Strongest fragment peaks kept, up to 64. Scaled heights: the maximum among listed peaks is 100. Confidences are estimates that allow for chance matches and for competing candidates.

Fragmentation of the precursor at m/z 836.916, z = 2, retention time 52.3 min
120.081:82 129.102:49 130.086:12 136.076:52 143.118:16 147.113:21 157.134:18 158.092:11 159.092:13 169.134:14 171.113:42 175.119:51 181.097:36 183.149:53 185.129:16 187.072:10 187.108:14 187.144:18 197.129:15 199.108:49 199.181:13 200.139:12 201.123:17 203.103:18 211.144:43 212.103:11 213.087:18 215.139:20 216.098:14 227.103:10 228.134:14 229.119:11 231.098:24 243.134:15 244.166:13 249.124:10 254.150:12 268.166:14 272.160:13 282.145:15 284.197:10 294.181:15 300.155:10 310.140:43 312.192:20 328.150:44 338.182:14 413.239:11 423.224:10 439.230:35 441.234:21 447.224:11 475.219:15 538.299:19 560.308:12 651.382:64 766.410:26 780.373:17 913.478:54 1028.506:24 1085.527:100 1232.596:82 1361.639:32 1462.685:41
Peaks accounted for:
120.081,imm(F)
136.076,imm(Y)
158.092,y1-NH3
171.113,int. PT-CO
175.119,y1
181.097,int. PT-H2O
183.149,a2
199.108,int. PT
201.123,int. VT
203.103,int. TE-CO
211.144,b2
213.087,int. TE-H2O
229.119,int. DL
231.098,int. TE
284.197,a3
294.181,b3-H2O
310.140,int. PTE-H2O
312.192,b3
328.150,int. PTE
338.182,y2
413.239,a4
423.224,b4-H2O
439.230,y3
441.234,b4
475.219,int. PTEF
538.299,y4
651.382,y5
766.410,y6
780.373,y13^2
913.478,y7
1028.506,y8
1085.527,y9
1232.596,y10
1361.639,y11
1462.685,y12
Match: LPTEFGDFDLVTYR
Conf.: very high
Organism: Aliivibrio salmonicida; Order taken from the database: none

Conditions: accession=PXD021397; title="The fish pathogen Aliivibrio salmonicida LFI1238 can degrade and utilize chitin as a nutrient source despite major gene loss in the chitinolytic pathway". Sample species: Aliivibrio salmonicida LFI1238. Sample details: strain: LFI1238; medium: minimal medium with 1% beta-chitin as sole carbon source; time: mid-exponential phase. The sample was digested using trypsin. Spectra from Q Exactive, fragmentation method HCD.